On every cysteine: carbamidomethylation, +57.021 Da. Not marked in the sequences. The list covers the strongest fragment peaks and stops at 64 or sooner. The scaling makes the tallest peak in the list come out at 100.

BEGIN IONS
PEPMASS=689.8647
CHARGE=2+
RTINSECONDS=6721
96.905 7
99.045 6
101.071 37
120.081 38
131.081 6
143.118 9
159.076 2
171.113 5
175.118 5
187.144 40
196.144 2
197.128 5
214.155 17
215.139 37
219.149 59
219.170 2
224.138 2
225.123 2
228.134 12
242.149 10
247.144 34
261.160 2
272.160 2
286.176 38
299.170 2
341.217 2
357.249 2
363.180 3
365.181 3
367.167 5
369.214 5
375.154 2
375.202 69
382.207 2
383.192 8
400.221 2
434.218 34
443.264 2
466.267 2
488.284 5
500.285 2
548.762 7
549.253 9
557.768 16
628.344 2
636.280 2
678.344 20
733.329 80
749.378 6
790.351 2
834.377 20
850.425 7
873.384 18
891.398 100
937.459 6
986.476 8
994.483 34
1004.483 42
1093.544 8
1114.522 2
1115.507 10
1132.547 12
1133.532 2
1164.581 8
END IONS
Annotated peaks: y4 = 466.267, y6 +PD = 678.344, y7 +A = 749.378, y8 +T = 850.425, y9 +S = 937.459, y10 +G = 994.483, y11 +V = 1093.544, y12 +A = 1164.581, b2 +TL = 215.139, b3 +A = 286.176, b2-H2O = 197.128, a2 = 187.144, int(AVG) = 228.134, int(LAVG) = 341.217, F immonium = 120.081
Suggested sequence: TLAVGSTAPDFTAK (confidence 99%)
Mods: none
Share of listed intensity explained: 28%
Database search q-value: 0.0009
Order not shown by the fragments: T1-L2, P9-D10, F11-K14
Further peaks fit a co-eluting peptide: FVQLGTPSDAGMR/2 at m/z 689.84, with y1 = 175.118, b2 = 247.144, y3 = 363.180, b3 = 375.202, y4 = 434.218, b4 = 488.284, y7 = 733.329, y8 = 834.377, y9 = 891.398, y10 = 1004.483

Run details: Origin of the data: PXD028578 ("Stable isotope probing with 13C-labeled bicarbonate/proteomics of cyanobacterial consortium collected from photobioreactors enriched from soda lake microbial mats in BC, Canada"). Organism of origin: Phormidium sp. OSCR. Sample details: material: cell pellet; treatment: 13C-bicarbonate (2% 13C); setting: stirred photobioreactor, 16:8 h light:dark. Digestion: trypsin. The instrument was Q Exactive, and the fragmentation method was HCD.